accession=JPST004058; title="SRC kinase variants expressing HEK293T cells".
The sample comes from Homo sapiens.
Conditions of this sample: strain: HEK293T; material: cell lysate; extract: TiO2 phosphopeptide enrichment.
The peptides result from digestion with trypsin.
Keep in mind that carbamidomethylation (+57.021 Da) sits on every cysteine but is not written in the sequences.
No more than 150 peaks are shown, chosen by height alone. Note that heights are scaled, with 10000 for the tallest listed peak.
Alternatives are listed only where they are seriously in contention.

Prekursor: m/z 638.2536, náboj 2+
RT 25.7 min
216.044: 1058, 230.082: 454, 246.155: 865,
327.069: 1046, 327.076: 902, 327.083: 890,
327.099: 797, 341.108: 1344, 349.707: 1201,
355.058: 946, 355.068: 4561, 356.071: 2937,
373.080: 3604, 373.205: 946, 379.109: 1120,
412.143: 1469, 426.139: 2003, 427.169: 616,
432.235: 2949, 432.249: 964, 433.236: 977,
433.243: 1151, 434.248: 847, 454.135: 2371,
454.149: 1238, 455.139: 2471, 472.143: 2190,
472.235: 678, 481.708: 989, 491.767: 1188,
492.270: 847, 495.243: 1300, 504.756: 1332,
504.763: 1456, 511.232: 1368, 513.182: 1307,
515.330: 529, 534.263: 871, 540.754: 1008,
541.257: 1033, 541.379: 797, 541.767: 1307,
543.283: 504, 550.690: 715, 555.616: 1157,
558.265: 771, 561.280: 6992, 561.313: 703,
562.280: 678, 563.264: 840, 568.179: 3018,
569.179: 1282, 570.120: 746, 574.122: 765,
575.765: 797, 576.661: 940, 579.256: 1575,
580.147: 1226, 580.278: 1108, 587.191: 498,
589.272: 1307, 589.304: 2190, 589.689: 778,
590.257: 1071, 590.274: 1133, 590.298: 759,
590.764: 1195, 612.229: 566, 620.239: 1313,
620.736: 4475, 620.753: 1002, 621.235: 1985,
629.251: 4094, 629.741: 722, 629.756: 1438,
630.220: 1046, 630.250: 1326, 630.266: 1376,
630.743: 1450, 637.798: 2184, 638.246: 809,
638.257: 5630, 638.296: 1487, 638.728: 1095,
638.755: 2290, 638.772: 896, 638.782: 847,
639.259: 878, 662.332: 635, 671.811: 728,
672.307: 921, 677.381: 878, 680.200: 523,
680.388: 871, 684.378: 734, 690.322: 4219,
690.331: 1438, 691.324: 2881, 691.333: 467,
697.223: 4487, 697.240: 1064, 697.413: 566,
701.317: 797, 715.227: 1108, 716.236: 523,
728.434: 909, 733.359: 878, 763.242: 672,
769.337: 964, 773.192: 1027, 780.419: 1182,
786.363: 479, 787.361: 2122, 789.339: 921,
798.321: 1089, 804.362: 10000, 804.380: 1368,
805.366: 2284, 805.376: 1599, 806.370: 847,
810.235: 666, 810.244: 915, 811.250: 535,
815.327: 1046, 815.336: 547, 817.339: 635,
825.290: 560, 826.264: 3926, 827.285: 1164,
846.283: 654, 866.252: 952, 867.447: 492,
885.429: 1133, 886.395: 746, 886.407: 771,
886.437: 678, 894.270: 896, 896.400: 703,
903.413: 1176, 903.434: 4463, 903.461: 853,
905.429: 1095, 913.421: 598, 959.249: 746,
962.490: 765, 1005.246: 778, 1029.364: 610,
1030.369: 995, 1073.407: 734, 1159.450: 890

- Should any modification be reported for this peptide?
  Yes. Reportable: phosphorylation on Y2.

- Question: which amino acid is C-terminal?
  Arginine (R).

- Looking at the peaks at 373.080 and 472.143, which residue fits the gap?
  A gap of 99.063 fits valine (V), residue mass 99.068.

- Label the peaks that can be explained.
    246.155 y2 +AR
  432.235 y3 +W
  561.280 y4 +E
  690.322 y5 +E
  804.362 y6 +N
  903.434 y7 +V
  373.080 b2 +EY[+79.9663]
  472.143 b3 +V
  715.227 b5 +NE
  1030.369 b7 +EW
  672.307 y5-H2O
  786.363 y6-H2O
  885.429 y7-H2O
  886.407 y7-NH3
  355.068 b2-H2O
  454.135 b3-H2O
  568.179 b4-H2O
  697.223 b5-H2O
  826.264 b6-H2O
  589.272 precursor-H3PO4++
  629.251 precursor-H2O++
  629.741 precursor-NH3++
  638.257 precursor++
  216.044 immonium Y(ph)
  433.236 y3 M+1
  562.280 y4 M+1
  569.179 b4-H2O M+1
  629.756 precursor-H2O++ M+1
  638.755 precursor++ M+1
  639.259 precursor++ M+2
  691.324 y5 M+1
  716.236 b5 M+1
  805.366 y6 M+1
  806.370 y6 M+2
  886.437 y7-H2O M+1

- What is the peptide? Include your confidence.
  EY[+79.9663]VNEEWAR
Match probability: 99%

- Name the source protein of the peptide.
  SH3 domain-containing protein 19 (SH3D19, Q5HYK7), residues 602 to 610.

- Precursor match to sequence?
  Referenced to the computed m/z of 638.2557, the error is -3.3 ppm.

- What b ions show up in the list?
  b2, b3, b5 and b7.